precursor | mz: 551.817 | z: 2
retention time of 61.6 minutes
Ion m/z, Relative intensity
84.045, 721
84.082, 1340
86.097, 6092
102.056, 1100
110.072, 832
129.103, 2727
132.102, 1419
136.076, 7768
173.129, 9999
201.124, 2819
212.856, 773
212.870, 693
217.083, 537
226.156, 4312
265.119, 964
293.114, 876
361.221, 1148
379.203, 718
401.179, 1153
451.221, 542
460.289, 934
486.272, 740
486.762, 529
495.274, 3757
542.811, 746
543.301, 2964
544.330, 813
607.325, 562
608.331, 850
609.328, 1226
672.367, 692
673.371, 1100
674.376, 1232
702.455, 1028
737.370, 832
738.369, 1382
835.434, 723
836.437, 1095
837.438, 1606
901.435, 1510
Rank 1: REDSIRTLL
Estimated confidence: 90%
Not ruled out: none
Molecular formula: C46H83N15O16
Calculated mass: 1101.6142 Da
Matched intensity: 24%
Bonds covered: 3 of 8
Taxon: Homo sapiens
Neutral mass: 1101.619 Da
Fragment ions: 86.097 imm. L/I | 543.301 prec-NH3++ | 132.102 y1 | 401.179 b3 | 102.056 imm. E | 702.455 y6 | 542.811 prec-H2O++ | 486.272 b8++ | 84.045 imm. E-H2O | 379.203 b6++

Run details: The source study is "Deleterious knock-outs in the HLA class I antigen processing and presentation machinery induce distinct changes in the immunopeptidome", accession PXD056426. The sample is from Homo sapiens. Conditions of this sample: strain: HAP1; material: cultured cells; extract: HLA class I immunopeptides (W6/32 immunoprecipitation). No protease was used to prepare these peptides. Fragmentation was carried out by HCD, with Q Exactive HF as the instrument.